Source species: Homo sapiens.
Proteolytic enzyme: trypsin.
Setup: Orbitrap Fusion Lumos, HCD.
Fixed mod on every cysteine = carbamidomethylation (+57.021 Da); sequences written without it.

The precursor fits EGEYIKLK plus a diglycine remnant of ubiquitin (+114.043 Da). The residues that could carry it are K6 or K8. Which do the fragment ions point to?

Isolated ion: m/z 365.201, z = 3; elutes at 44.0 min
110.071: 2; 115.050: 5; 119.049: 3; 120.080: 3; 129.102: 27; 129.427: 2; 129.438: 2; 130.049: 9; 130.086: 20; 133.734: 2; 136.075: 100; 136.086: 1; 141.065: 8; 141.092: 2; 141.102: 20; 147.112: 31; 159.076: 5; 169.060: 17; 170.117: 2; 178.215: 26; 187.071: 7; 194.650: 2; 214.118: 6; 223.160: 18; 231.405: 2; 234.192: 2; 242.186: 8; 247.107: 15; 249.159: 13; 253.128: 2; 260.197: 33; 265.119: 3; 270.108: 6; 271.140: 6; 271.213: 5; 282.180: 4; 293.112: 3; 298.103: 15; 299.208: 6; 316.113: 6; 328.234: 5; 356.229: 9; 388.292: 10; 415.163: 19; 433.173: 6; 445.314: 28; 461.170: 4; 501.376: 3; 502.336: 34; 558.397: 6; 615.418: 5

EGEYIK[GG]LK, modified at K6. y1+ at 147.112 and y2+ at 260.197 can be explained by K6 but not by K8.

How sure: confident
Peaks accounted for: 147.112 is y1+, 260.197 is y2+, 502.336 is y3+, 615.418 is y4+, 187.071 is b2+, 316.113 is b3+, 129.102 is y1-H2O+, 130.086 is y1-NH3+, 242.186 is y2-H2O+, 169.060 is b2-H2O+, 298.103 is b3-H2O+, 461.170 is b4-H2O+, 159.076 is a2+, 265.119 is int(EY-CO), 293.112 is int(EY), 328.234 is int(IK[GG]-CO), 356.229 is int(IK[GG]), 136.075 is imm Y